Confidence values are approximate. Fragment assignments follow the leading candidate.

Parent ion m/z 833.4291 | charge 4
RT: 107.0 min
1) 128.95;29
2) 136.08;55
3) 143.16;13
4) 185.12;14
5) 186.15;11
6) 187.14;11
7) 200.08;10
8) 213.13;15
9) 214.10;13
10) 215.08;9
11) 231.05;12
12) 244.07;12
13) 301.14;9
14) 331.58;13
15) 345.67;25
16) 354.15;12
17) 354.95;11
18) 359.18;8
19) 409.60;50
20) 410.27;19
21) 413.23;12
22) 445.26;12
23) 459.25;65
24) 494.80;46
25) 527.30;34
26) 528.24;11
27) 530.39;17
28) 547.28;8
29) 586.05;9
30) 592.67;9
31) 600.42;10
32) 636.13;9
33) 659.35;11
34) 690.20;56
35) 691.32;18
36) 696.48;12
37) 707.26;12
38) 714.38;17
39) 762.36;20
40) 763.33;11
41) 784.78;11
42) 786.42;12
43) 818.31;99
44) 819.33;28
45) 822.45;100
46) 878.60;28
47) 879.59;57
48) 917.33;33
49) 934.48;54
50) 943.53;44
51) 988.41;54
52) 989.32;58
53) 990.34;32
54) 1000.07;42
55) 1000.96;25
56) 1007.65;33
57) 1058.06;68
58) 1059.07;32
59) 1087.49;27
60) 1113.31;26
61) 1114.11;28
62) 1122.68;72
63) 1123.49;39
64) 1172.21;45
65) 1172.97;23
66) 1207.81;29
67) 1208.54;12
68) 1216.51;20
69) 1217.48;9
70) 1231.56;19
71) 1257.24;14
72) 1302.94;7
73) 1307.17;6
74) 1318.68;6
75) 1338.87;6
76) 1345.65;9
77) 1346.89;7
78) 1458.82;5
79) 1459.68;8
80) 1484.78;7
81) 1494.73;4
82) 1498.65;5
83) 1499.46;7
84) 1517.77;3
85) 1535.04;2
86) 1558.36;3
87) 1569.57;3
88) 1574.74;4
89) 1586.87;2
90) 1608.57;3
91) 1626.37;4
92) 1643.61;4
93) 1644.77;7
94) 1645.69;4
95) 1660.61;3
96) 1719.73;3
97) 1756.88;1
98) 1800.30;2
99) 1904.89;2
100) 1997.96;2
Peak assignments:
ion	m/z
y4	547.28
y6 +SQ	762.36
y8 +NL	989.32
y10 +LE	1231.56
y12 +NI	1458.82
y14 +GQ	1643.61
y14^2+	822.45
y15 +I	1756.88
y17^2+ +EQ	1007.65
y18^2+ +T	1058.06
y19^2+ +E	1122.68
y20^2+ +V	1172.21
y21^2+ +A	1207.81
y22^2+ +V	1257.24
b3^2+ +RLE	200.08
b5 +AG	527.30
b6 +Y	690.20
b6^2+	345.67
b7 +Q	818.31
b7^2+	409.60
b8 +V	917.33
b8^2+	459.25
b9 +A	988.41
b9^2+	494.80
b10 +V	1087.49
b11 +E	1216.51
b12^2+ +T	659.35
b14 +EQ	1574.74
y1-H2O or a1	128.95
immonium Y	136.08
b5 isotope	528.24
b6 isotope	691.32
y6 isotope	763.33
b7 isotope	819.33
y8 isotope	990.34
b11 isotope	1217.48
Peptide candidates:
  RLEAGYQVAVETEQIGQNILENLSQDREK (secure, 98%)
Mods: none
Monoisotopic mass: 3329.6852 Da
Precursor mass error: +0.6 ppm
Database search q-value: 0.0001
Order not fixed by the main ion series: R1-E3, A4-G5, E13-Q14, G16-Q17, N18-I19, L20-E21, N22-L23, S24-Q25, D26-K29

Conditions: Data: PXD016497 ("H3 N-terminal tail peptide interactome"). The sample under study is from Xenopus laevis. The sample: material: egg extract; extract: biotinylated H3.3 N-terminal tail peptide pull-down, streptavidin beads. The enzyme used for digestion was trypsin. Acquired on Orbitrap Fusion with HCD. Fragment tolerance: 0.5 m/z.